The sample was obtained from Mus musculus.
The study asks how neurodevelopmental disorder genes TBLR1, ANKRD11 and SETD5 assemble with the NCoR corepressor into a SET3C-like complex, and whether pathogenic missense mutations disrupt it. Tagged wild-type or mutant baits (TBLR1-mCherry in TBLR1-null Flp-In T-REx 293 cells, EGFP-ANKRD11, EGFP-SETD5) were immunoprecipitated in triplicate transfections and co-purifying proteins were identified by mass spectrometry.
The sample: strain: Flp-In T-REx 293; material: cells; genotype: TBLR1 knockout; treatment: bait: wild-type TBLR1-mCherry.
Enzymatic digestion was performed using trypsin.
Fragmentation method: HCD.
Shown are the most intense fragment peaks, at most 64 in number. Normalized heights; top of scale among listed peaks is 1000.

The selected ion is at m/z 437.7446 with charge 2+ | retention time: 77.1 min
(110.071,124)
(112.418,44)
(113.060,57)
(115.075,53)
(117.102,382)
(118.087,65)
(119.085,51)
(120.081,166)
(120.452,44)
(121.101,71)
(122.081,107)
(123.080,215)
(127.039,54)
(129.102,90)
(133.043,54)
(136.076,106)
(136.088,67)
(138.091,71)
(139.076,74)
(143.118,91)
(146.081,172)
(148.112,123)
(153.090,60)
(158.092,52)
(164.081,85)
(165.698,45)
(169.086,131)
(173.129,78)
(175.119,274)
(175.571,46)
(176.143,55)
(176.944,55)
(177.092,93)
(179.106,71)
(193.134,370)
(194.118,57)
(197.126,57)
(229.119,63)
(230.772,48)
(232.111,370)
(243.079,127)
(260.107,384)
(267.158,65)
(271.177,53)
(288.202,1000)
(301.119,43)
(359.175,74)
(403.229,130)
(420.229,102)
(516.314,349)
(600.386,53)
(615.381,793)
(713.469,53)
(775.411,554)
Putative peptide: VC(cam)VLDLR (99%)
Modifications: carbamidomethylation on C2 | Chemical formula: C37H67N11O11S | Calculated monoisotopic mass: 873.4742 Da | Mass error: +0.5 ppm | Intensity explained: 51% | Backbone bonds with an ion: 6 of 6 | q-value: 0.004 | Neutral mass: 873.475 Da | Order not shown by the fragments: none
Matched peaks:
133.04: imm. C(cam)
158.09: y1-NH3
175.12: y1
229.12: int(LD)
232.11: a2
260.11: b2
271.18: y2-NH3
288.20: y2
359.18: b3
403.23: y3
516.31: y4
615.38: y5
775.41: y6